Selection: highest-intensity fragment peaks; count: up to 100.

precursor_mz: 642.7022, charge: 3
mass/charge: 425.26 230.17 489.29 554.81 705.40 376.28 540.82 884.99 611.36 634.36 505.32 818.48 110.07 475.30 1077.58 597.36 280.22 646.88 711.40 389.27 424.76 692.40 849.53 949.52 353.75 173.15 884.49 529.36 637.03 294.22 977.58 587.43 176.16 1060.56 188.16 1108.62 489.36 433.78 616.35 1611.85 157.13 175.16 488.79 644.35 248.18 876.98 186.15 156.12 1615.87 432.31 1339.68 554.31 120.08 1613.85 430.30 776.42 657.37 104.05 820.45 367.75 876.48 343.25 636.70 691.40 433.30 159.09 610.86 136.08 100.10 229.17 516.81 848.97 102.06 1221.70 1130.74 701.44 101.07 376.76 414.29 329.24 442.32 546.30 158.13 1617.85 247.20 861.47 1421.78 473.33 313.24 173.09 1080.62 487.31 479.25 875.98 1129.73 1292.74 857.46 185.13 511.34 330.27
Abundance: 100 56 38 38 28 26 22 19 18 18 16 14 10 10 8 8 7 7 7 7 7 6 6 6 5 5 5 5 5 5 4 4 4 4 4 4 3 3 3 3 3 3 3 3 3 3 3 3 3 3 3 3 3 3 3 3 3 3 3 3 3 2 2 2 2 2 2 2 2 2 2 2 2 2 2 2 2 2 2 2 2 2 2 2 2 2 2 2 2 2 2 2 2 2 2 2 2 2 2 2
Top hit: (tmt)-K(tmt)FDQMLAEEK(tmt) [99%]
Modifications: a TMT 6/10/11-plex tag on the N-terminus, a TMT 6/10/11-plex tag on K1 and a TMT 6/10/11-plex tag on K10 | Mass error: -2.7 ppm | Explained intensity: 65%
Ion assignments: 425.26: b3++ | 230.17: whole tag | 489.29: b4++ | 554.81: b5++ | 705.40: y4 | 376.28: y1 | 611.36: b6++ | 634.36: y3 | 505.32: y2 | 818.48: y5 | 1077.58: y7 | 646.88: b7++ | 711.40: b8++ | 849.53: b3 | 949.52: y6 | 637.03: parent-NH3+++ | 294.22: b1++ | 977.58: b4 | 587.43: b1 | 1060.56: y7-NH3 | 1108.62: b5 | 616.35: y3-H2O | 157.13: int LA-CO | 1339.68: y9 | 120.08: imm. F | 104.05: imm. M | 367.75: b2++ | 636.70: parent-H2O+++ | 102.06: imm. E | 1221.70: b6 | 101.07: imm. Q | 546.30: b5-NH3++ | 1421.78: b8 | 487.31: y2-H2O | 1292.74: b7 | 185.13: int LA

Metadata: The sample is from Oreochromis niloticus niloticus. Recorded for this sample: fraction: 10. Digest: trypsin. Note that the data were acquired on Q Exactive with HCD fragmentation.